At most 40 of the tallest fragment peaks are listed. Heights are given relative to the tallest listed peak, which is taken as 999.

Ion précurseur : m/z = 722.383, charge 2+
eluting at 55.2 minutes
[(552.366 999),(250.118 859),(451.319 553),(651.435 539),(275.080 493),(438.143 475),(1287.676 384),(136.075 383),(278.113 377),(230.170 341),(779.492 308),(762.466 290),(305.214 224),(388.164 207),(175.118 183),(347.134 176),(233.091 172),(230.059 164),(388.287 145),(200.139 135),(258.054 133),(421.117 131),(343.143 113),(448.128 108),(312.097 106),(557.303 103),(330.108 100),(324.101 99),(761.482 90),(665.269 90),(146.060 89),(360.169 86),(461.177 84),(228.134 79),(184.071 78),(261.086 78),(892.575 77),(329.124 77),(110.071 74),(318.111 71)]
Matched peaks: 451.319 (y1), 552.366 (y2), 651.435 (y3), 779.492 (y4), 892.575 (y5), 278.113 (b2), 438.143 (b3), 665.269 (b5), 761.482 (y4-H2O), 762.466 (y4-NH3), 261.086 (b2-NH3), 421.117 (b3-NH3), 250.118 (a2), 200.139 (int NI-CO), 228.134 (int NI), 275.080 (int C(cam)N), 324.101 (int YC(cam)), 388.164 (int C(cam)NI), 136.075 (immonium Y), 305.214 (tag ion)
Suggested sequence: NYC(cam)NIQVTK(tmtpro)
How sure: confident, 99%
Formula: C56[13C]7H103N15[15N]2O19S; Calculated mass: 1442.7512 Da; Matched intensity: 70%; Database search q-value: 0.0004; Protein match: Coatomer subunit delta (Arcn1, Q5XJY5); Species: Mus musculus; Measured neutral mass: 1442.751 Da

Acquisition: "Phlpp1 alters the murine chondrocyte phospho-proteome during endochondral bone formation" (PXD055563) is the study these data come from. Organism(s): Mus musculus. Experimental condition: material: chondrocytes; extract: total protein (unenriched); fraction: 10. The digest was prepared with trypsin. Instrument | Orbitrap Fusion Lumos.